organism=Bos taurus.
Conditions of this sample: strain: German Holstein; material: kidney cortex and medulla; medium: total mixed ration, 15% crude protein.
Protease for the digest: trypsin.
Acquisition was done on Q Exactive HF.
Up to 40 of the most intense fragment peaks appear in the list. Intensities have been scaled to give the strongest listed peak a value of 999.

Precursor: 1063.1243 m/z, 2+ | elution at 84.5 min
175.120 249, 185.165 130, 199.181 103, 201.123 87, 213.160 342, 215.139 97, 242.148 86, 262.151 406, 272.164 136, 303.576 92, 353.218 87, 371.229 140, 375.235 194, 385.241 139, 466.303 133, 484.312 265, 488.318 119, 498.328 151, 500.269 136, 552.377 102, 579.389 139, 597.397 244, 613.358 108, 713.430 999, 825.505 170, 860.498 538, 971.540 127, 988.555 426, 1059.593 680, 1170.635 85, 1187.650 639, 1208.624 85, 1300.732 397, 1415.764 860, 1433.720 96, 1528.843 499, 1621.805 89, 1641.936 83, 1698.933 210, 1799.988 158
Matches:
* VLLTGLLDLQAQFPQLISR (99%)
Monoisotopic mass: 2124.2307 Da | Error: +1.6 ppm | Matched intensity: 83% | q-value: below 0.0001 | Protein: 4-aminobutyrate aminotransferase, mitochondrial (ABAT, F1MFB7) | Location: 425-443 | Species: Bos taurus | Neutral mass: 2124.234 Da | Residues whose order the peaks leave open: V1-L2, T4-G5, P14-Q15
What each peak is:
- 713.43: y6
- 1415.76: y12
- 1059.59: y9
- 1187.65: y10
- 860.50: y7
- 1528.84: y13
- 988.56: y8
- 262.15: y2
- 1300.73: y11
- 213.16: b2
- 484.31: b5
- 175.12: y1
- 597.40: b6
- 375.24: y3
- 825.51: b8
- 1799.99: y16
- 385.24: int. LLTG
- 579.39: b6-H2O
- 466.30: b5-H2O
- 185.17: a2
- 488.32: y4
- 215.14: int. LT
- 201.12: int. IS
- 242.15: int. LQ
- 1170.64: y10-NH3
- 1641.94: y14